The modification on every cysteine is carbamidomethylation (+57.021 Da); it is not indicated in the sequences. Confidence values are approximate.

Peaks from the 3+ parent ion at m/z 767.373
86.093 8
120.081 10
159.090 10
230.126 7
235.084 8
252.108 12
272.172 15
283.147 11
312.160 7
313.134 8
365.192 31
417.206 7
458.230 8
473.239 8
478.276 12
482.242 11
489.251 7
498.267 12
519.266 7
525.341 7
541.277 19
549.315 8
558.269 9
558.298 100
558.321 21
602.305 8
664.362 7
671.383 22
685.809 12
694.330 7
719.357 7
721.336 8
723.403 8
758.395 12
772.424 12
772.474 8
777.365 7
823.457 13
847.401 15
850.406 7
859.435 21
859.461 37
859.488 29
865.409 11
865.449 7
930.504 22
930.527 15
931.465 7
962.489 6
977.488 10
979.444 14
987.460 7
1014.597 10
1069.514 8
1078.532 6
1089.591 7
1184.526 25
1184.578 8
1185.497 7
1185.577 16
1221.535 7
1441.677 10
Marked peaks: 558.298 (y5); 671.383 (y6); 772.424 (y7); 859.461 (y8); 930.504 (y9); 252.108 (b2); 365.192 (b3); 478.276 (b4); 549.315 (b5); 865.409 (b9); 1069.514 (b11); 1184.526 (b12); 685.809 (b13²⁺); 721.336 (b14²⁺); 541.277 (y5-NH3); 235.084 (b2-NH3); 847.401 (b9-H2O); 120.081 (immonium F); 159.090 (immonium W)
Top candidate: NHLLADGGSFGDWASTIPGQTR
Reliability: secure, 99%
Other possibilities: none found
Modified residues: none
Calculated mass: 2299.0982 Da
Explained intensity: 47%
Backbone bonds with an ion: 12 of 21
Protein match: Rho GTPase-activating protein 10 (ARHGAP10, A1A4S6)
Precursor neutral mass: 2299.097 Da
Order not fixed by the main ion series: N1-H2, D6-S9, F10-G11, P18-R22

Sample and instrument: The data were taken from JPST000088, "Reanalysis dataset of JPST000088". Biological source: Homo sapiens. The sample was digested using trypsin. The data come from TripleTOF 5600.